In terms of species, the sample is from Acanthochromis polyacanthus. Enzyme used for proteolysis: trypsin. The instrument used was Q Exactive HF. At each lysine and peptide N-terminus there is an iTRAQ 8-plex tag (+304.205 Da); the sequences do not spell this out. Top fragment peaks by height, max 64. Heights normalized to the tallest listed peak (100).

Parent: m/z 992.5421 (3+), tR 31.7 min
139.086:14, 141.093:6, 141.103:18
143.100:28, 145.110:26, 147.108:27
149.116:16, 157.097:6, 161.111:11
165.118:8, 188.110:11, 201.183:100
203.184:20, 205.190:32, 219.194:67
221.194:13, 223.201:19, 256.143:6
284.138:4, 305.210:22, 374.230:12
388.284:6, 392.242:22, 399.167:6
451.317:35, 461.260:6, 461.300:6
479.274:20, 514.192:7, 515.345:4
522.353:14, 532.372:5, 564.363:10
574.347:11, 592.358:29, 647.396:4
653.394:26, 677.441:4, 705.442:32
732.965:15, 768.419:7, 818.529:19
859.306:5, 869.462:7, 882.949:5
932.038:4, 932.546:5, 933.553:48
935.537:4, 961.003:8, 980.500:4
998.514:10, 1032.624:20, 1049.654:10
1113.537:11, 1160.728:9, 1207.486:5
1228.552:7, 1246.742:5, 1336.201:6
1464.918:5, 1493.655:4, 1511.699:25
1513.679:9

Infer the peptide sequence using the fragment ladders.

Precursor neutral mass is 2974.604 Da (m/z 992.5421, charge state 3+).

Stepping through the y ions from the C-terminus, beginning from water plus a proton (19.018):
y1 451.317: +432.299 = K(+304.21)
y2 522.353: +71.036 = A
y3 653.394: +131.041 = M
y4 768.419: +115.025 = D
y5 869.462: +101.043 = T
y6 998.514: +129.052 = E
y7 1113.537: +115.023 = D
y8 1228.552: +115.015 = D
y10 1511.699: +283.147 = maybe P + W; order not shown
Going from the last y ion to the whole peptide (MH+): 1463.91 = a stretch of undetermined residues

Series: b; read from: N-terminus; start: a proton (1.007):
b1 392.242: +391.235 = S with the terminal +304.21
b2 479.274: +87.032 = S
b3 592.358: +113.084 = L/I
b4 705.442: +113.084 = L/I
b5 818.529: +113.087 = L/I
b6 933.553: +115.024 = D
b7 1032.624: +99.071 = V
b8 1464.918: +432.294 = K(+304.21)

These steps get as far as SSLLLDVK[gap 283.147]DDETDMAK, leaving the gaps open. I and L are not distinguished.

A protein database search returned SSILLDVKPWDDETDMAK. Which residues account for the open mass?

283.147 = PW (calculated 283.132)
Peptide mass: 2974.609 Da (calculated).

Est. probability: 99%
Peak identities:
ion	m/z
tag ion	305.210
b1+	392.242
int. PWD	399.167
y1+	451.317
b2-H2O+	461.260
b2+	479.274
int. PWDD	514.192
y2+	522.353
a3+	564.363
b3-H2O+	574.347
b3+	592.358
int. DVK	647.396
y3+	653.394
b4+	705.442
b8++	732.965
y4+	768.419
b5+	818.529
y5+	869.462
b11++	932.038
b11++ M+1	932.546
b6+	933.553
y6-H2O+	980.500
y6+	998.514
b7+	1032.624
y7+	1113.537
y8+	1228.552
b8+	1464.918
y10+	1511.699